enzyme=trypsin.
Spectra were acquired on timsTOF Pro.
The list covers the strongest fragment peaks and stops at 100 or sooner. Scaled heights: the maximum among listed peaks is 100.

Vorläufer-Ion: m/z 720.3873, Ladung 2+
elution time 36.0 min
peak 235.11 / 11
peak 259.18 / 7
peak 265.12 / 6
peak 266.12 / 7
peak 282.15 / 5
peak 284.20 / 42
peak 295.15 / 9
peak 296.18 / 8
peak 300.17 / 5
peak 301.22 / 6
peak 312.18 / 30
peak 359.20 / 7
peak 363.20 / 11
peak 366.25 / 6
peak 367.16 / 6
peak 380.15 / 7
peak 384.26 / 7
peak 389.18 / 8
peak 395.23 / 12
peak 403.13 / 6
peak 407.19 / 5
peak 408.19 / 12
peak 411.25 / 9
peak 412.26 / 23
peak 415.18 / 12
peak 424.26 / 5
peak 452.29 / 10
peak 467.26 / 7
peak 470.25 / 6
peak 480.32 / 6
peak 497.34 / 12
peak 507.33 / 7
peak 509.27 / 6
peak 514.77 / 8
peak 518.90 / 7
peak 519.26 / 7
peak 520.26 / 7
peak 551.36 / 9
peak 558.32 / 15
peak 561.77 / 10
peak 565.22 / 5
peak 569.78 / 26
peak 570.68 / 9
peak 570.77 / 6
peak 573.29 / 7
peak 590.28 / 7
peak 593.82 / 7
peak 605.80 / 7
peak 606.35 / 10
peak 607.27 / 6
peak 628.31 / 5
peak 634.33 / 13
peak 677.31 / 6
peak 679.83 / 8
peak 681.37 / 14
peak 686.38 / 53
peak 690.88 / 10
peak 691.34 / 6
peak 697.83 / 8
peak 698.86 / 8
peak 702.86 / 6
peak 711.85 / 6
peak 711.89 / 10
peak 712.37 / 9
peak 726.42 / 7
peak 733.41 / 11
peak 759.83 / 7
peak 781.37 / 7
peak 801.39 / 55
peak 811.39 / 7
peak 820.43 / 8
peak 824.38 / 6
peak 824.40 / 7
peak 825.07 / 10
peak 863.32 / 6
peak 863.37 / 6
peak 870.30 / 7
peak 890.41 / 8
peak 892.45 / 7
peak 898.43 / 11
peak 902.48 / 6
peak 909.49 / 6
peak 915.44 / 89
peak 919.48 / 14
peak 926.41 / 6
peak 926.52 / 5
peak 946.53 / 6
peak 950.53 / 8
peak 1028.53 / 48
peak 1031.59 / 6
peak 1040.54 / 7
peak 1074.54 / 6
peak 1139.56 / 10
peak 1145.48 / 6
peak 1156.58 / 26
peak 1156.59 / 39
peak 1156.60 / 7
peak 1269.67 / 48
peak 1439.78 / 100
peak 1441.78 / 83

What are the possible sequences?
* GLIQLNDGAFVHR (0.99)

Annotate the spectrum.
  284.20 b3
  295.15 y2-NH3
  312.18 y2
  384.26 a4
  395.23 b4-NH3
  411.25 y3
  412.26 b4
  507.33 b5-H2O
  514.77 y9^2
  558.32 y4
  569.78 y10-H2O^2
  686.38 y6
  801.39 y7
  898.43 y8-NH3
  915.44 y8
  1028.53 y9
  1139.56 y10-NH3
  1156.59 y10
  1269.67 y11
  1439.78 prec

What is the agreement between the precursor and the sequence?
The theoretical m/z is 720.3913, which gives an error of -5.6 ppm.

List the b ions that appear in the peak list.
b3 and b4.

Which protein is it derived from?
DUF2491 domain-containing protein (CCNA_02449, A0A0H3C9T3), residues 60 to 72.